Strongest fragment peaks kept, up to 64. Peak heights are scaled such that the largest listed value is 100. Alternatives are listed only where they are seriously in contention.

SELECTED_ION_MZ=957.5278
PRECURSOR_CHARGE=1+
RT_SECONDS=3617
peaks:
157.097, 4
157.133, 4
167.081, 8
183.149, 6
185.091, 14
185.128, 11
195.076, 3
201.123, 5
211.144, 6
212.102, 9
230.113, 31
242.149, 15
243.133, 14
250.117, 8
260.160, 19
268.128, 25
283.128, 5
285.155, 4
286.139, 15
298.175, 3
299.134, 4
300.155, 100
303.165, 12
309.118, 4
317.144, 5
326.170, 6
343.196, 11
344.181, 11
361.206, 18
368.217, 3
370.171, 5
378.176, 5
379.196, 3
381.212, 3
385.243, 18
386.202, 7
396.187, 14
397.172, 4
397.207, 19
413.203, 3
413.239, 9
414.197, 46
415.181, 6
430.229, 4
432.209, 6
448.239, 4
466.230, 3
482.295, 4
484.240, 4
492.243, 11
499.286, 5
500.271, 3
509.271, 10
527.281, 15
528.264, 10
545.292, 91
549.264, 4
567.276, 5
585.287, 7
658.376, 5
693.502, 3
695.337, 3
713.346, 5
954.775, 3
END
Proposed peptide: IADLPSTQL
Confidence: confident
PTMs: none | Elemental formula: C42H72N10O15 | Monoisotopic mass: 956.5179 Da | Mass error: +2.8 ppm | Intensity explained: 63% | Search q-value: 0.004 | Protein match: Dedicator of cytokinesis protein 8 (DOCK8, Q8NF50) | Protein positions: 1316-1324 | Residues the ladder does not order: I1-A2, Q8-L9
Assignments: y2 +QL at 260.160, y3 +T at 361.206, y4 +S at 448.239, y5 +P at 545.292, y6 +L at 658.376, b2 +IA at 185.128, b3 +D at 300.155, b4 +L at 413.239, y2-H2O at 242.149, y3-H2O at 343.196, y4-H2O at 430.229, y5-H2O at 527.281, y5-NH3 at 528.264, a2 at 157.133, a4 at 385.243, int(PST-H2O) at 268.128, int(PST) at 286.139, int(LPS) at 298.175, int(STQ-H2O) at 299.134, int(STQ) at 317.144, int(DLP) at 326.170, int(ADLP) at 397.207, int(DLPS) at 413.203, int(PSTQ) at 414.197

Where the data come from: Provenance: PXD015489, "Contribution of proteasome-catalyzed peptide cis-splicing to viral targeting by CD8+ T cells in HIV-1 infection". Source species: Homo sapiens. Sample conditions: strain: C8166; material: T cell line cells; treatment: HIV-1 IIIB infection; extract: HLA class I-bound peptides (W6/32 immunoprecipitation). The peptides were analyzed without enzymatic digestion. Spectra from Orbitrap Fusion Lumos.